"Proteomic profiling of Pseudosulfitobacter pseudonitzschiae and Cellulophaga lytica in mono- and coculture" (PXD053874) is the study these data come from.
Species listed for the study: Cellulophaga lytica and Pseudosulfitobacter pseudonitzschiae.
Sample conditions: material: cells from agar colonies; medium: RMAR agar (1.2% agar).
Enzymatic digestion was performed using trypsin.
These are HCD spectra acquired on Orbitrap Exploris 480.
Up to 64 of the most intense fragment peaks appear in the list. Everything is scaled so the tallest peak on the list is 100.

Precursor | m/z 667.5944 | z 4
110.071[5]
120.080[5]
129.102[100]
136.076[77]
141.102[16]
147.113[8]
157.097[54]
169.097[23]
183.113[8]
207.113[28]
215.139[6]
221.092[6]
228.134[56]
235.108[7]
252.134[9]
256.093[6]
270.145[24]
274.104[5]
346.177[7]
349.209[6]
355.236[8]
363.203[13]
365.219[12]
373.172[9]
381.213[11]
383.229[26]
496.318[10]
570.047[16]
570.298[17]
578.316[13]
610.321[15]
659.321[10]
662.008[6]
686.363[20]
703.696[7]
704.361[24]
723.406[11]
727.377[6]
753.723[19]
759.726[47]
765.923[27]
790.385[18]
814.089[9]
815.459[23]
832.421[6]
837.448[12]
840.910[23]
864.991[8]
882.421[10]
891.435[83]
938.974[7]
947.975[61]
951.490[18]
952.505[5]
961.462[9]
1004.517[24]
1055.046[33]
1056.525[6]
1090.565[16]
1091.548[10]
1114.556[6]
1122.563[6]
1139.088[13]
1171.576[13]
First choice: GVAYPATLITTGDHDDRVVPAHSFK (99%)
Modified residues: none
Calculated mass: 2666.3453 Da
Backbone bonds with an ion: 15 of 24
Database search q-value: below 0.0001
Species: Cellulophaga lytica
Neutral mass: 2666.348 Da
Fragment assignments:
110.071: immonium H
120.080: immonium F
129.102: a(2)
136.076: immonium Y
141.102: int(PA-CO)
147.113: y(1)
157.097: b(2)
169.097: int(PA)
207.113: int(AY-CO)
215.139: int(TL)
228.134: b(3)
235.108: int(AY)
252.134: int(PAT-H2O)
256.093: int(TGD-H2O)
270.145: int(PAT)
274.104: int(TGD)
363.203: y(3)-H2O
381.213: y(3)
383.229: int(PATL)
578.316: y(10)++
686.363: y(6)
703.696: y(19)+++
704.361: y(12)++
727.377: y(20)+++
759.726: y(21)+++
790.385: y(14)++
814.089: y(22)+++
840.910: y(15)++
882.421: y(16)-H2O++
891.435: y(16)++
938.974: y(17)-H2O++
947.975: y(17)++
1004.517: y(18)++
1055.046: y(19)++
1090.565: y(20)++
1139.088: y(21)++